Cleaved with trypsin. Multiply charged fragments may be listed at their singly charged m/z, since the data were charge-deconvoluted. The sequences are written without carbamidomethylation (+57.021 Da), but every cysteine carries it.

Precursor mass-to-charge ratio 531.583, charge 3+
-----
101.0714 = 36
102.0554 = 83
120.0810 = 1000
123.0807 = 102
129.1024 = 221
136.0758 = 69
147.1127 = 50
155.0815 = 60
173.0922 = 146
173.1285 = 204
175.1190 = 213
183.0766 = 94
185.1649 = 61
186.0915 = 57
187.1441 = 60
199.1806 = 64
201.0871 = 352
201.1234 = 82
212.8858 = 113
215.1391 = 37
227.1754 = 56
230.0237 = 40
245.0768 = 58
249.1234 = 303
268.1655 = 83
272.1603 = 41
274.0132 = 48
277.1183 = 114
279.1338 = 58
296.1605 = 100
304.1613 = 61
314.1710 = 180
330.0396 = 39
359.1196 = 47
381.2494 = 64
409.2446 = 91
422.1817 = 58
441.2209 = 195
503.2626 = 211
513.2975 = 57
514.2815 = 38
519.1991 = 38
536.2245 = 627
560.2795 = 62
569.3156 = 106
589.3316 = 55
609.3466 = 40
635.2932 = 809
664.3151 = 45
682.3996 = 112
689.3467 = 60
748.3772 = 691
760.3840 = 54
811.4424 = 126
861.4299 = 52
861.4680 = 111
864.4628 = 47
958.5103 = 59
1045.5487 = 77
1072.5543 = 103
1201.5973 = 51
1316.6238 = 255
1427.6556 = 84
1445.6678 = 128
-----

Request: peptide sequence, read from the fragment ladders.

Given a precursor m/z of 531.583 and a charge of 3+, the neutral mass equals 1591.727 Da.

Start at 19.018 (water plus a proton) and follow the y series from the C-terminus:
y1 175.1190: +156.1012 = R
y2 304.1613: +129.0423 = E
y3 441.2209: +137.0596 = H
y4 569.3156: +128.0947 = K
y5 682.3996: +113.0840 = L/I
y6 811.4424: +129.0428 = E
y7 958.5103: +147.0679 = F
y8 1072.5543: +114.0440 = N
y9 1201.5973: +129.0430 = E
y10 1316.6238: +115.0265 = D
y11 1445.6678: +129.0440 = E
Whole peptide (MH+) minus the last y ion: 147.07 = F

Matched peptide: FEDENFELKHER. Calculated mass: 1591.727 Da. Telling L from I takes more than these masses.

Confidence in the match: 99%
Labelled peaks: {"175.1190": "y1", "304.1613": "y2", "441.2209": "y3", "569.3156": "y4", "682.3996": "y5", "811.4424": "y6", "958.5103": "y7", "1072.5543": "y8", "1201.5973": "y9", "1316.6238": "y10", "1445.6678": "y11", "277.1183": "b2", "1427.6556": "y11-H2O", "249.1234": "a2", "359.1196": "internal DEN", "102.0554": "imm E", "120.0810": "imm F"}